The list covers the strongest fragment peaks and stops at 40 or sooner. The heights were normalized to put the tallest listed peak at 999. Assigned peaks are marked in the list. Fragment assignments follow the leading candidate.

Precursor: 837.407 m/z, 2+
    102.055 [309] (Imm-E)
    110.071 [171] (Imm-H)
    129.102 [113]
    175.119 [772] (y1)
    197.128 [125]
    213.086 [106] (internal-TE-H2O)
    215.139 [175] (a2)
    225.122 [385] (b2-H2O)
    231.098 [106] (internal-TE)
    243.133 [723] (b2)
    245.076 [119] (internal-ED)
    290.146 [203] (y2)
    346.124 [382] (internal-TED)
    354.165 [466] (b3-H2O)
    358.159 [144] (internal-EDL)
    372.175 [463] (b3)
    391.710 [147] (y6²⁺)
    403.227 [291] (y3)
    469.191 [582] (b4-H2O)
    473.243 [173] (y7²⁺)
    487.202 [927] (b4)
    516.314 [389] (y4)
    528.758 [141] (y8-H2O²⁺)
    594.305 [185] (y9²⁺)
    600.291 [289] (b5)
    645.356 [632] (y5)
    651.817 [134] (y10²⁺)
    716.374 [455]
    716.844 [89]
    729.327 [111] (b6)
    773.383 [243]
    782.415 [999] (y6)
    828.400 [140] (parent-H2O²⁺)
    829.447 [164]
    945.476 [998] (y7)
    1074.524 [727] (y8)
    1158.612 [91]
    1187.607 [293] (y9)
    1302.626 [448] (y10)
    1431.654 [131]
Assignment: [+27.9949]-LTEDLEYHELLDR
P(correct): 90%
PTMs: formylation on the N-terminus

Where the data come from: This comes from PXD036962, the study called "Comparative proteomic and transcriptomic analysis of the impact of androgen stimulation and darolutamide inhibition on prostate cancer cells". Source organism: Homo sapiens. Experimental condition: strain: VCaP; material: prostate cancer cell line. The protease here was trypsin. Acquisition details: instrument Q Exactive Plus, fragmentation HCD.